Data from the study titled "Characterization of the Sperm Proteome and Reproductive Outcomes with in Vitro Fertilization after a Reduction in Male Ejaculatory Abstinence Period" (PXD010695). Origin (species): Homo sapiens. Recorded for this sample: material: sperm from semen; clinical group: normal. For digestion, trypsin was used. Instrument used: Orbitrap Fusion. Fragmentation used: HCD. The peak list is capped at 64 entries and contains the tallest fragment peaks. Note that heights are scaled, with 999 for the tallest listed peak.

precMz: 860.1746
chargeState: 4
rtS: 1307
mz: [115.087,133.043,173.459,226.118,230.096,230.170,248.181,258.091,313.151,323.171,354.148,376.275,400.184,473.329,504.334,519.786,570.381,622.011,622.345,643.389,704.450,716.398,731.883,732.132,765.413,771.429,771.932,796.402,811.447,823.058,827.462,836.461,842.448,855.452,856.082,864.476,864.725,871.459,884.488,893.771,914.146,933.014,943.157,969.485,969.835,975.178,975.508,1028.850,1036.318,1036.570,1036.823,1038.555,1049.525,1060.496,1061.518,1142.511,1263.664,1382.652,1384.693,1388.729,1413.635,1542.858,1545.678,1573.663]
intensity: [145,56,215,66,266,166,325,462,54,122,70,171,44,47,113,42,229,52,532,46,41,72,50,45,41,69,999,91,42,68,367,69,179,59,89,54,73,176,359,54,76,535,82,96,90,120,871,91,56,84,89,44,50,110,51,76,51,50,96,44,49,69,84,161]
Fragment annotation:
y1 376.275
y2 473.329
y3 570.381
y5 827.462
y7++ 643.389
y9 1542.858
y9++ 771.932
y11++ 884.488
y12++ 933.014
y12+++ 622.345
b8 1142.511
b11 1413.635
b12 1573.663
a12 1545.678
PPQ internal 323.171
PC[+57.0215]TK[+229.1629] internal 716.398
C(cam) immonium 133.043
intact tag 230.170
Best hit: [+229.1629]-C[+57.0215]LPC[+57.0215]PSQ[-17.0265]SPSSC[+57.0215]PPQPC[+57.0215]TK[+229.1629]PC[+57.0215]PPK[+229.1629]
Confidence: less likely
Neutral mass: 3436.669 Da